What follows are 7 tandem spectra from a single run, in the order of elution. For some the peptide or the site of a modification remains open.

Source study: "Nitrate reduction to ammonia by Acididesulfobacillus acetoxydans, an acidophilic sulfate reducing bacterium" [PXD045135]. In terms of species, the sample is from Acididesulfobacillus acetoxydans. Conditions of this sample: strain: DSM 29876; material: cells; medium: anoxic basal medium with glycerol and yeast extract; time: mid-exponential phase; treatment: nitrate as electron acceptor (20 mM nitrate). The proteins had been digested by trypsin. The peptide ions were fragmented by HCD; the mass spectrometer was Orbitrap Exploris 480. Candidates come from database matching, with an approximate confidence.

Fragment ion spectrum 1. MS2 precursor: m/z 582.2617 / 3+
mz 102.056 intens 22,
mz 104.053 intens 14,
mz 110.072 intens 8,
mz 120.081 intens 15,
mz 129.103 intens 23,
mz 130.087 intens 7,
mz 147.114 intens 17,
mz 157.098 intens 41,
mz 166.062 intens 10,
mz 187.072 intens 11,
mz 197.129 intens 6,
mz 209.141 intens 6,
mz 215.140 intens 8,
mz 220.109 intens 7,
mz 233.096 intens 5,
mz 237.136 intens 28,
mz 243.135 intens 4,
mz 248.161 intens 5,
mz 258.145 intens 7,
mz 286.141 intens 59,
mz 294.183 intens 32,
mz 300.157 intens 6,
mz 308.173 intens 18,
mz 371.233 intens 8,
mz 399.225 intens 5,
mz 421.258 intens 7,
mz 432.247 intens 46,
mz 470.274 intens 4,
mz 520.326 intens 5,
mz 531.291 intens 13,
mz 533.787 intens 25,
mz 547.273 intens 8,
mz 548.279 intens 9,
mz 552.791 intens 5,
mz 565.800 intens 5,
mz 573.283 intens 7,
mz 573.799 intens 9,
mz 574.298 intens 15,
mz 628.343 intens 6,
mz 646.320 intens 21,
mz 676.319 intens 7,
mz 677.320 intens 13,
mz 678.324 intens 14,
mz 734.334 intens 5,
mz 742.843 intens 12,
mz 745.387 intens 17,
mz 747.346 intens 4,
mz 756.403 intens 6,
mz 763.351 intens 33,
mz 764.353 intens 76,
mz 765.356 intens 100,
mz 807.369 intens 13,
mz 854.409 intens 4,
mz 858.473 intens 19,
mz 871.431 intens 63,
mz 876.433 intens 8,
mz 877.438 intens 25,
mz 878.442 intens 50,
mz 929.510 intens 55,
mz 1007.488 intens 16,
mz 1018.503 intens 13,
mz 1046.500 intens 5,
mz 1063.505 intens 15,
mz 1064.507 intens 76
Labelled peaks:
129.103  y1-H2O
102.056  E immonium
147.114  y1
120.081  F immonium
104.053  M immonium
807.369  y13++
677.320  y11-NH3++
742.843  y12++
110.072  H immonium
130.087  y1-NH3
734.334  y12-NH3++
233.096  a2
Putative IDs:
1. MENTREESFYSHSK [0.60]
Probable second peptide in the scan: VGEISEDPSTK, charge 2, m/z 581.29; its peaks: b2 157.098, y2 248.161, b3 286.141, b4 399.225, y4 432.247, y5 547.273, y6 676.319, y7 763.351, y8 876.433

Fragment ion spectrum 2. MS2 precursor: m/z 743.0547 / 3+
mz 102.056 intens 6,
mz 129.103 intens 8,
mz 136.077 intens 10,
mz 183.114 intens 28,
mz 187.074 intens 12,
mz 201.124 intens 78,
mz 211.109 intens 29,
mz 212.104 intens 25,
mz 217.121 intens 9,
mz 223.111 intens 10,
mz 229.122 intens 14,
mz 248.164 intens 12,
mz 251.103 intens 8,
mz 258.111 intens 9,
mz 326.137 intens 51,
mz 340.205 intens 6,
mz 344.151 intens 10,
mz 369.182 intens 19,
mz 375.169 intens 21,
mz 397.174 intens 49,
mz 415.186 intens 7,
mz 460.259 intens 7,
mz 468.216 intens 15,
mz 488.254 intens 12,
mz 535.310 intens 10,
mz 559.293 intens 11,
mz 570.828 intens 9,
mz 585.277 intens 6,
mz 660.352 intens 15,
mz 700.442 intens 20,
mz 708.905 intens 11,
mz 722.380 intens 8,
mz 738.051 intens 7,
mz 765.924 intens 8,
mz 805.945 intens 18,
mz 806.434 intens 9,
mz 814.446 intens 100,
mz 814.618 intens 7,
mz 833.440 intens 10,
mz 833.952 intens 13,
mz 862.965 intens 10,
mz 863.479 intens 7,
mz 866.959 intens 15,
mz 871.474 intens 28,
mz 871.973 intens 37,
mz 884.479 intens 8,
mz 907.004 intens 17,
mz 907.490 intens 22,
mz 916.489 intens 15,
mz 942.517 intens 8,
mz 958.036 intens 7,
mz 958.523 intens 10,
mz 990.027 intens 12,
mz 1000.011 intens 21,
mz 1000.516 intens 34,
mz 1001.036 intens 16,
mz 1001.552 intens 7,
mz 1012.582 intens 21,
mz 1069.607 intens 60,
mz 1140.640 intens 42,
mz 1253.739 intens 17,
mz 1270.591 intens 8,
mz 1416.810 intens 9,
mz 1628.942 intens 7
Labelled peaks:
814.446  y15++
201.124  a2
1069.607  y10
326.137  b3-H2O
397.174  b4-H2O
1140.640  y11
871.973  y16++ iso1
1000.516  y19++ iso1
211.109  b2-H2O
871.474  y16++
212.104  int NP
1012.582  y9
1000.011  y19++
375.169  int PNY
700.442  y6
805.945  y15-NH3++
907.004  y17++
1253.739  y12
468.216  b5-H2O
229.122  b2
187.074  int DA
488.254  int PNYL
248.164  y2
559.293  int PNYLA
708.905  y13++
344.151  b3
535.310  y10++
136.077  Y immonium
862.965  y16-NH3++
258.111  int DAA
1416.810  y13
570.828  y11++
765.924  y14++
129.103  y1-H2O
942.517  y18++
415.186  b4
102.056  a1
Putative IDs:
1. EVDAANPNYLAGPNTPNKITK [0.99]
Error: +6.4 ppm | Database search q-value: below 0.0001 | Source protein: Penicillin-binding protein 1A (DEACI_2858, A0A8S0Y3L3)

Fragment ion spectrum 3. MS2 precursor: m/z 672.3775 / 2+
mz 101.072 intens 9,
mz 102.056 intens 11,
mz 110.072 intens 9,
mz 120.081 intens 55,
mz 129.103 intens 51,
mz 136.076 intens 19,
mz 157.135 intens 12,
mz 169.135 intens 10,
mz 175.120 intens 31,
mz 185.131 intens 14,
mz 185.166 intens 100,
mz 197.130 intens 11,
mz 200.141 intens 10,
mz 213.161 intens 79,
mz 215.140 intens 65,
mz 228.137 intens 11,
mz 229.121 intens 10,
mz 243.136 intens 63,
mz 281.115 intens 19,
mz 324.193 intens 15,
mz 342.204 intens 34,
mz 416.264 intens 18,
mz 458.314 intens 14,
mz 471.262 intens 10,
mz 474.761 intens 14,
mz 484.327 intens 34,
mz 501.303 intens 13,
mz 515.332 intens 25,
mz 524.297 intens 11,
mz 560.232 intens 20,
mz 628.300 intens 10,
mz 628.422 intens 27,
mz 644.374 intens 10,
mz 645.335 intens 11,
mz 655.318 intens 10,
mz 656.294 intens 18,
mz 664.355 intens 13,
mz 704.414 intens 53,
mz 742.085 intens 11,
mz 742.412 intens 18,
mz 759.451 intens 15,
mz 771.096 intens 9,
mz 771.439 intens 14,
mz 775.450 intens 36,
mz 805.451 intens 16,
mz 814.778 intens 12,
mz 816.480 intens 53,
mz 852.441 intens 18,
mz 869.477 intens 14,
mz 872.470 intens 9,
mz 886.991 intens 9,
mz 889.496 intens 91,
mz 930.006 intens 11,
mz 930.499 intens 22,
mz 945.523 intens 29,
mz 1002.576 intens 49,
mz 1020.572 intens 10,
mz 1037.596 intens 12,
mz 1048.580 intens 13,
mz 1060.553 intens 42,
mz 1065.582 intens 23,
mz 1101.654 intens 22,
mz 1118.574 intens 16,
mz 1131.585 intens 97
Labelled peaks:
185.166  a2
1131.585  y10
213.161  b2
816.480  y7
1060.553  y9
175.120  y1
945.523  y8
628.422  y5
515.332  y4
416.264  y3
102.056  E immonium
101.072  Q immonium
Putative IDs:
1. VLADEGMLVQLR [0.99]
Error: +9.4 ppm | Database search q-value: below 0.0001 | Source protein: Glutamate decarboxylase (DEACI_1977, A0A8S0X001)
Probable second peptide in the scan: EIVLNAGYPLVR, charge 2, m/z 672.39; its peaks: b2 243.136, b3 342.204, y4 484.327, y6 704.414, y7 775.450, y8 889.496, y9 1002.576, y10 1101.654

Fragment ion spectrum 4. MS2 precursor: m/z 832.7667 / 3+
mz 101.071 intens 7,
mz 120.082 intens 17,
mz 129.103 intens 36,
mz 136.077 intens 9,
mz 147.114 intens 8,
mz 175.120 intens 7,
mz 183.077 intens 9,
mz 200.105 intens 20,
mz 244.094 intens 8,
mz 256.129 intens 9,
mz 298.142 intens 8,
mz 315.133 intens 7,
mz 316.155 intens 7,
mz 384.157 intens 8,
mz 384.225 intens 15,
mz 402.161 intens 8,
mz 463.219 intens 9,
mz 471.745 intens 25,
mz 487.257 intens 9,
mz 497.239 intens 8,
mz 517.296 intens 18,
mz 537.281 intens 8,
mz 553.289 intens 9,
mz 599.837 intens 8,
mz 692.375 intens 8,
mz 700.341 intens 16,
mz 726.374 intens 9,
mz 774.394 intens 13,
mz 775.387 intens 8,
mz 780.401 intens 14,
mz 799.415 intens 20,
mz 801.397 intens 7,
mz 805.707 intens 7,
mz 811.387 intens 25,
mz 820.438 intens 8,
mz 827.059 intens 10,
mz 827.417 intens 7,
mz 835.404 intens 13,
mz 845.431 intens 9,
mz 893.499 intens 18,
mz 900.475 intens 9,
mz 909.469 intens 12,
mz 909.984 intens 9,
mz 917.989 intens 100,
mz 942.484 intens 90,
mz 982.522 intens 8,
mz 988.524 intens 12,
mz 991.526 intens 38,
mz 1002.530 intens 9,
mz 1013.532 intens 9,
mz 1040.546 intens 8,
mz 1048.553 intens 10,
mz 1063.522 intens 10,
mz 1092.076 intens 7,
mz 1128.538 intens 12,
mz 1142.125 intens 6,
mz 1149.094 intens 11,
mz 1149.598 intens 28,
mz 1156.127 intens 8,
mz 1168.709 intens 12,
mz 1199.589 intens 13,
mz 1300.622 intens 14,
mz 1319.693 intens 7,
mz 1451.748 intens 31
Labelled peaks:
917.989  y18++
942.484  y9
991.526  y19++
1451.748  y14
1149.598  y22++ iso1
471.745  y9++
200.105  b2
517.296  y4
120.082  F immonium
384.225  int PGTK
774.394  y7
909.469  y18-NH3++
1149.094  y22++
845.431  y8
256.129  int PGT
726.374  y14++
183.077  b2-NH3
463.219  int DSLF
497.239  b5-H2O
298.142  int DSL-H2O
402.161  b4
982.522  y19-H2O++
384.157  b4-H2O
244.094  int QD
316.155  int DSL
315.133  b3
827.417  y8-H2O
175.120  y1
101.071  Q immonium
Putative IDs:
1. AQDSLFPGTKPQGNIPAAADWVGR [0.90]
Error: +9.0 ppm | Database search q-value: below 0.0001 | Source protein: 3'-5' exonuclease DinG (dinG, A0A8S0XBF6)
Probable second peptide in the scan: KGIKFQNGDPLTADDVVYTFNR, charge 3, m/z 833.43; its peaks: y4 537.281, y5 700.341, y6 799.415, b9 988.524, y9 1128.538, y11 1300.622

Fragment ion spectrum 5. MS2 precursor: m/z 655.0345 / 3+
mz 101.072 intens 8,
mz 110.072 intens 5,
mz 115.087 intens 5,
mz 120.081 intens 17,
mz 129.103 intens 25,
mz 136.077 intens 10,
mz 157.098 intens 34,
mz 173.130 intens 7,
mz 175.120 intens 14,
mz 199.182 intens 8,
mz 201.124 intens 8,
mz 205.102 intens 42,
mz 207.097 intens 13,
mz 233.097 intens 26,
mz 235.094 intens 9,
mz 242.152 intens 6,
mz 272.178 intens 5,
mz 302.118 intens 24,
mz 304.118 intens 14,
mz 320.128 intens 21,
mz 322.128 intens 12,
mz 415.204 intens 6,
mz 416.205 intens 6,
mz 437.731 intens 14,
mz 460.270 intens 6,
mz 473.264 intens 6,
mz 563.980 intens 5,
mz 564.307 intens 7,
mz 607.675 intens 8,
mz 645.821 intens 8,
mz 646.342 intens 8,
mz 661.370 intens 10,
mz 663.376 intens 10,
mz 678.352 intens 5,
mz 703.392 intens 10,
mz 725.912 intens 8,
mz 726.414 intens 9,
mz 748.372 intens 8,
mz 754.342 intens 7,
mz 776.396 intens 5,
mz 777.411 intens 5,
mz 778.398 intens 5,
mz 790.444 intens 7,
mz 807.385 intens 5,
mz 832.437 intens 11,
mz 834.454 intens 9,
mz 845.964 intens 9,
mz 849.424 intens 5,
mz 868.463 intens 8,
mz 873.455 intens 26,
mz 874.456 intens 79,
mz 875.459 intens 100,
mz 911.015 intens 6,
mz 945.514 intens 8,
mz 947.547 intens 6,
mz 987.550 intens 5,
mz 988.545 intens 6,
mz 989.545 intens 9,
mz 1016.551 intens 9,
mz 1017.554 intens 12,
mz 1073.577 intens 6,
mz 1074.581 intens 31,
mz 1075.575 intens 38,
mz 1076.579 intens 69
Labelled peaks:
175.120  y1
832.437  y6
703.392  y5
726.414  y12++ iso1
1016.551  y8
845.964  y14-NH3++
834.454  b8
607.675  y15+++
945.514  y7
101.072  Q immonium
725.912  y12++
790.444  y13++
947.547  b9
911.015  y15++
460.270  y3
473.264  y7++
110.072  H immonium
115.087  a2
Putative IDs:
1. AALQEHALLALEDKVWR [0.90]
Error: +6.6 ppm | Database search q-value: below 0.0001 | Source protein: Protein-arginine kinase (mcsB, A0A8S0WEE4)

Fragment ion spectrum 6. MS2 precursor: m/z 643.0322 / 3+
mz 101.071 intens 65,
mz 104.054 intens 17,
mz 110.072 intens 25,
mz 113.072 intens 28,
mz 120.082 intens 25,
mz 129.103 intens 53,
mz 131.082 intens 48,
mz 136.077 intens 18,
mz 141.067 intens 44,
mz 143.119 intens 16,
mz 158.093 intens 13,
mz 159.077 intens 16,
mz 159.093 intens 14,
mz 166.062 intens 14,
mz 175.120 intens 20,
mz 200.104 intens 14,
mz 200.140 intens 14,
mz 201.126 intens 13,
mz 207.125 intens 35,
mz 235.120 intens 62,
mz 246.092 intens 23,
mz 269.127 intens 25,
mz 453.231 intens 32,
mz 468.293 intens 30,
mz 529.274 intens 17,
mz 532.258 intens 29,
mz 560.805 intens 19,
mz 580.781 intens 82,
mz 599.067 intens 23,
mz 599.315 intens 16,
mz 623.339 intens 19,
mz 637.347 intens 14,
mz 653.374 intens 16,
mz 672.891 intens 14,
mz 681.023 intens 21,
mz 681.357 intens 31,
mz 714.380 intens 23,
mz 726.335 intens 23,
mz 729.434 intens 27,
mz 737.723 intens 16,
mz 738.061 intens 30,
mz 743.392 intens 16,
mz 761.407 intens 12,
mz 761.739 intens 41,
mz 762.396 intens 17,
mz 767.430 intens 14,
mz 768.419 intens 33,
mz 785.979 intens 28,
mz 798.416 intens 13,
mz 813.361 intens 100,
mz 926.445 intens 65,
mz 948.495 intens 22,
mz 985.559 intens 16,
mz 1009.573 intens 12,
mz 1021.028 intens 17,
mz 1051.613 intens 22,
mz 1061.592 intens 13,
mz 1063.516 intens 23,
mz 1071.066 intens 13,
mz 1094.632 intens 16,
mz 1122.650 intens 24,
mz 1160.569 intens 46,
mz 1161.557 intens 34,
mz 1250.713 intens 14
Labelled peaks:
101.071  Q immonium
468.293  y4
110.072  H immonium
948.495  b8
175.120  y1
623.339  b5
653.374  y6
767.430  y7
159.093  W immonium
637.347  precursor-NH3+++
158.093  y1-NH3
1061.592  b9
Putative IDs:
1. SWVHLPEVLVNGQPVPR [0.90]
Error: +14.1 ppm | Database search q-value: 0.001 | Source protein: Methylase involved in ubiquinone/menaquinone biosynthesis (DEACI_1738, A0A8S0XZV2)

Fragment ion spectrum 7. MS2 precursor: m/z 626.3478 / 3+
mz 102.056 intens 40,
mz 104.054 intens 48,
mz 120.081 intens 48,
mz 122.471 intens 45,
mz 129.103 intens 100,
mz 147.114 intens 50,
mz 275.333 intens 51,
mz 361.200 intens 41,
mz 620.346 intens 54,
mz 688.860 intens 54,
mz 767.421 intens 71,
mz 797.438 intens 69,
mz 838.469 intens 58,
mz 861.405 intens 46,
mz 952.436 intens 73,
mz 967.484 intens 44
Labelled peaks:
767.421  y6
797.438  b7
838.469  y7
620.346  y5
120.081  F immonium
967.484  y8
102.056  E immonium
Putative IDs:
1. TLKEDPLIEAFGQLFR [0.90]
Error: +6.5 ppm | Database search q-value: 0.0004 | Source protein: Conserved protein with an ATPase domain (DEACI_1744, A0A8S0X0G8)